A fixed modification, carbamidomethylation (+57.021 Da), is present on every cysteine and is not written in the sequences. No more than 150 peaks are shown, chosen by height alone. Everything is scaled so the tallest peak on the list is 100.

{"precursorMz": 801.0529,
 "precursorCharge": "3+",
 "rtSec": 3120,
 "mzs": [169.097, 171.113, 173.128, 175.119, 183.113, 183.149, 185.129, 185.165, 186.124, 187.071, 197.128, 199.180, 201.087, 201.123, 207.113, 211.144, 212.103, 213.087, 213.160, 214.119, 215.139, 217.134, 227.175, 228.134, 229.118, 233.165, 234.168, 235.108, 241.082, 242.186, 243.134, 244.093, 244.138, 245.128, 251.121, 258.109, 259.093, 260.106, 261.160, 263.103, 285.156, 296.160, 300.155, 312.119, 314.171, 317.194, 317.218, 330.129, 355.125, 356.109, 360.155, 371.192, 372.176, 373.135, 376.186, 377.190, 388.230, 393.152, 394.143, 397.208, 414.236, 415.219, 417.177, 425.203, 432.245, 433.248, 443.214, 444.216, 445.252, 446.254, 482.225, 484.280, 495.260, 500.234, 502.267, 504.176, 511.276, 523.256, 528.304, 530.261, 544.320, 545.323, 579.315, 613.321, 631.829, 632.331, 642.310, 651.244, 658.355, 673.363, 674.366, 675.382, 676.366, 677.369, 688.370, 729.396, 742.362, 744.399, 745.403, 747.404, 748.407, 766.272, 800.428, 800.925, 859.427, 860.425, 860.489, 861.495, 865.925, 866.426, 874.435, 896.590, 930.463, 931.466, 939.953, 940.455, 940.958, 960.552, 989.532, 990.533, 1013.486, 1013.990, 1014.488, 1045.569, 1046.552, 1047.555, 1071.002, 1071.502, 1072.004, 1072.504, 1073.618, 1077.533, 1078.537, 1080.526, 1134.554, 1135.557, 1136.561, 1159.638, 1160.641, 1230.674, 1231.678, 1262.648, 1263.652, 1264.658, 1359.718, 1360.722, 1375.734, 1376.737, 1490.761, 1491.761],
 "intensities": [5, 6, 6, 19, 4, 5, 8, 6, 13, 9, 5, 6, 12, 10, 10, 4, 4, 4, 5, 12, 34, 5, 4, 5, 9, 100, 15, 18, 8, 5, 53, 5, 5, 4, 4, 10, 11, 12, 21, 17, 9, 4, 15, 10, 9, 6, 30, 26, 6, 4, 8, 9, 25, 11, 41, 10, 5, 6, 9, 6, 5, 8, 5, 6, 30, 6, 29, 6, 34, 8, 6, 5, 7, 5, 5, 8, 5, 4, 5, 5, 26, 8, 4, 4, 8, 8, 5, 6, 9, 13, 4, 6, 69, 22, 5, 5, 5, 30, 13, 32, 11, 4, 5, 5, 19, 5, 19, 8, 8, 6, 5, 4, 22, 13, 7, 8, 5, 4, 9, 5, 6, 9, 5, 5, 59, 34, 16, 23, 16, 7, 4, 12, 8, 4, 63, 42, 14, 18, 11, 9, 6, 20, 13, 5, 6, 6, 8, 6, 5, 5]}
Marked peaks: 175.119 y_1, 317.194 y_3, 388.230 y_4, 445.252 y_5, 544.320 y_6, 673.363 y_7, 744.399 y_8, 859.427 y_9, 930.463 y_10, 1077.533 y_11, 1134.554 y_12, 1262.648 y_13, 631.829 y_13^2+, 1375.734 y_14, 688.370 y_14^2+, 1490.761 y_15, 874.435 y_17^2+, 939.953 y_18^2+, 1013.486 y_19^2+, 1071.002 y_20^2+, 261.160 b_2, 376.186 b_3, 523.256 b_4, 530.261 y_11-H2O^2+, 865.925 y_17-NH3^2+, 233.165 a_2, 495.260 a_4, 214.119 AAA internal, 228.134 VGA internal, 258.109 ADA internal, 300.155 AEV internal, 355.125 QED-H2O internal, 373.135 QED internal, 394.143 DFM internal, 414.236 DLKG internal, 504.176 MQED internal, 234.168 a_2 iso1, 377.190 b_3 iso1, 446.254 y_5 iso1, 545.323 y_6 iso1, 632.331 y_13^2+ iso1, 674.366 y_7 iso1, 745.403 y_8 iso1, 860.425 y_9 iso1, 866.426 y_17-NH3^2+ iso1, 931.466 y_10 iso1, 940.455 y_18^2+ iso1, 940.958 y_18^2+ iso2, 1013.990 y_19^2+ iso1, 1014.488 y_19^2+ iso2, 1071.502 y_20^2+ iso1, 1072.004 y_20^2+ iso2, 1072.504 y_20^2+ iso3, 1078.537 y_11 iso1, 1135.557 y_12 iso1, 1136.561 y_12 iso2, 1263.652 y_13 iso1, 1264.658 y_13 iso2, 1376.737 y_14 iso1, 1491.761 y_15 iso1
Top hit: FIDFMQEDLKGFADAEVGAAAR - very strong
Formula: C107H161N27O34S; Mass error: -2.1 ppm; Explained intensity: 46%; Bond coverage: 18 of 21; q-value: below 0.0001; Species: Aliivibrio salmonicida; Observed mass: 2400.137 Da; Residues the ladder does not order: F1-I2, Q6-E7

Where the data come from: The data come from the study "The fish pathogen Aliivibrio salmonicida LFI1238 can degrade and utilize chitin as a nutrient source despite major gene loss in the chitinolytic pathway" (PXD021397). The sample was taken from Aliivibrio salmonicida LFI1238. Recorded for this sample: strain: LFI1238; medium: minimal medium with 1% beta-chitin as sole carbon source; time: mid-exponential phase. Enzymatic digestion was performed using trypsin. The fragmentation method was HCD, and the measurements were made on Q Exactive.